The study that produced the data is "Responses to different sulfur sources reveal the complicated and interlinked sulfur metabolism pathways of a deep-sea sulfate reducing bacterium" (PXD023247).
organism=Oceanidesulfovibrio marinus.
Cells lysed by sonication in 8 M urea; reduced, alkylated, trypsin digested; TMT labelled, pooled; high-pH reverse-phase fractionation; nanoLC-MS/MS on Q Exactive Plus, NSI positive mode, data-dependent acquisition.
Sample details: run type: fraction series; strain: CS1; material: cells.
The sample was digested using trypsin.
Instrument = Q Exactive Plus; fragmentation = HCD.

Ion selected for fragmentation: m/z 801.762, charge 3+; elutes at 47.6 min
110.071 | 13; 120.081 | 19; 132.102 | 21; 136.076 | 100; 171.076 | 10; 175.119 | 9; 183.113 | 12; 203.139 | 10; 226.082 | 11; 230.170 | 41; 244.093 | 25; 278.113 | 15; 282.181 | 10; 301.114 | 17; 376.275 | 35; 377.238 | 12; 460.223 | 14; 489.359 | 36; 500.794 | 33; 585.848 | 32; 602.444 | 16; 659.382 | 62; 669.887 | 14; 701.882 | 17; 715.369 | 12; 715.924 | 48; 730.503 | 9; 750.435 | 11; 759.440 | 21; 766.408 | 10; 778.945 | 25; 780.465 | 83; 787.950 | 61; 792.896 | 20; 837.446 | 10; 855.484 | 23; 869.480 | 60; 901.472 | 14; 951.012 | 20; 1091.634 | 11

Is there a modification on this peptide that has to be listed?
Yes, as follows: a TMT 6/10/11-plex tag on the N-terminus and a TMT 6/10/11-plex tag on K2.

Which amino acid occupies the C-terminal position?
Leucine or isoleucine, written L/I.

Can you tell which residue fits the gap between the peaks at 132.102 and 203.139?
The gap equals 71.037 and corresponds to alanine (A), which has a residue mass of 71.037.

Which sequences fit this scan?
[TMT6plex]-SK[TMT6plex]NPDGLFISGYYNEGAL [99%]

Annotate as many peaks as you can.
136.076 [imm(Y)], 659.382 [b8 2+], 787.950 [b11 2+], 869.480 [b12 2+], 715.924 [b9 2+], 230.170 [cleaved tag], 500.794 [b5 2+], 585.848 [b7 2+], 778.945 [b11-H2O 2+], 244.093 [NE internal], 132.102 [y1], 759.440 [b10 2+], 951.012 [b13 2+], 120.081 [imm(F)], 301.114 [NEG internal], 278.113 [YN internal], 226.082 [NE-H2O internal], 750.435 [b10-H2O 2+], 203.139 [y2]

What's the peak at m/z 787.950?
The peak at m/z 787.950 is assigned to b11 2+, which represents the first 11 residues (SKNPDGLFISG), charge 2+.

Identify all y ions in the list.
y1 and y2.

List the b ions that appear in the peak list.
b5, b7, b8, b9, b10, b11, b12 and b13.